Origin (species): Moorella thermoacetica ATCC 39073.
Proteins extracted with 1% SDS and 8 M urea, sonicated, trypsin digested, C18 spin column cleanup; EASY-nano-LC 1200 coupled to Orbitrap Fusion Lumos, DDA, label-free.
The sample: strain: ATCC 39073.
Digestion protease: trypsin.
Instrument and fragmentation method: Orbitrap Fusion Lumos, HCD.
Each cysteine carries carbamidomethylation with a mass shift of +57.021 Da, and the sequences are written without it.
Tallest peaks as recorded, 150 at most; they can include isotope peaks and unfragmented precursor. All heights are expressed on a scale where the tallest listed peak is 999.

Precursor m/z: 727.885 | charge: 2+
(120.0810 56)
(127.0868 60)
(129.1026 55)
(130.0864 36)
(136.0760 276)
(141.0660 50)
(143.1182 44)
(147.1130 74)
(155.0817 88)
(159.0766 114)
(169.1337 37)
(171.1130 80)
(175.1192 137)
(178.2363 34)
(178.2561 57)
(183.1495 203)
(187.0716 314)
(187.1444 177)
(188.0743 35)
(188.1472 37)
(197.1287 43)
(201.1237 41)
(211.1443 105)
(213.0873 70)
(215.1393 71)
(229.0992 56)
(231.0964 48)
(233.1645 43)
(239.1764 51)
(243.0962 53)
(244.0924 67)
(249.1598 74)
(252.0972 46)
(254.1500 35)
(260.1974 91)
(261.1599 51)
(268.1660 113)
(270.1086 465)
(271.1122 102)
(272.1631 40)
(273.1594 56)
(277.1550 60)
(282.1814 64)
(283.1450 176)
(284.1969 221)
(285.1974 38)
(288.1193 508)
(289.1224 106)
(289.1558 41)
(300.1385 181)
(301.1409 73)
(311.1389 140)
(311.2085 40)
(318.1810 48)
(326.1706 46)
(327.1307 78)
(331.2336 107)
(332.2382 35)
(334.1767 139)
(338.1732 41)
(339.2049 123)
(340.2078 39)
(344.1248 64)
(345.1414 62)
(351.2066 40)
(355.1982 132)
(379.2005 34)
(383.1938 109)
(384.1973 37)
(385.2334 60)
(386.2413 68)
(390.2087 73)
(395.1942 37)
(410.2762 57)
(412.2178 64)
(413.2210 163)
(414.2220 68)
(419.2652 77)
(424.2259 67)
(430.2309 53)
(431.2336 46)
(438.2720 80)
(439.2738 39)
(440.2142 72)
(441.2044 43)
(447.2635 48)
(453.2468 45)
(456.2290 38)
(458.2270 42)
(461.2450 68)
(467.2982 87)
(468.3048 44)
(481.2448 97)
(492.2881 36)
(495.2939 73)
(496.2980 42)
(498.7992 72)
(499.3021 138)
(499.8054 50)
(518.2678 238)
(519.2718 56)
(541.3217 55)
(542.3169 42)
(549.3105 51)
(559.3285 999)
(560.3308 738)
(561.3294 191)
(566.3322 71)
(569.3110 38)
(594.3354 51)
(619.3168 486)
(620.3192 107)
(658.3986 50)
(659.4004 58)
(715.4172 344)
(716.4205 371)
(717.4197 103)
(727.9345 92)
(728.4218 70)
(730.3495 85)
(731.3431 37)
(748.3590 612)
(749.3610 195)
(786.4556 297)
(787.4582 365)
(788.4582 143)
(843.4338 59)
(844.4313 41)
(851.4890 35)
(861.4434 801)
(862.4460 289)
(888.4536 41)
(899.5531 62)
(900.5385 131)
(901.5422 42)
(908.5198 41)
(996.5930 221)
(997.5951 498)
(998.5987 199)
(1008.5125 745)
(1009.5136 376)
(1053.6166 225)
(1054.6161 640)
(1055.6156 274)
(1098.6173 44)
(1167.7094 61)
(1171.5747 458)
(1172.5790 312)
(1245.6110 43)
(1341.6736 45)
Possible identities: {"LGIYFLETGASQR": "99%"}
Formula: C66H103N17O20; Calculated monoisotopic mass: 1453.7565 Da; Share of listed intensity explained: 38%; Cleavages seen: 11 of 12; Residues the ladder does not order: S11-Q12
What each peak is:
| m/z | ion |
|---|---|
| 120.08 | immonium F |
| 136.08 | immonium Y |
| 143.12 | a2 |
| 171.11 | b2 |
| 175.12 | y1 |
| 270.11 | int. ETG-H2O |
| 271.11 | int. ETG-H2O M+1 |
| 284.20 | b3 |
| 285.20 | b3 M+1 |
| 288.12 | int. ETG |
| 289.12 | int. ETG M+1 |
| 334.18 | int. GIY |
| 390.21 | y3 |
| 419.27 | a4 |
| 424.23 | int. IYF |
| 447.26 | b4 |
| 461.25 | y4 |
| 481.24 | int. GIYF |
| 518.27 | y5 |
| 519.27 | y5 M+1 |
| 566.33 | a5 |
| 594.34 | b5 |
| 619.32 | y6 |
| 620.32 | y6 M+1 |
| 730.35 | y7-H2O |
| 748.36 | y7 |
| 749.36 | y7 M+1 |
| 843.43 | y8-H2O |
| 844.43 | y8-H2O M+1 |
| 861.44 | y8 |
| 862.45 | y8 M+1 |
| 1008.51 | y9 |
| 1009.51 | y9 M+1 |
| 1171.57 | y10 |
| 1172.58 | y10 M+1 |
| 1341.67 | y12 |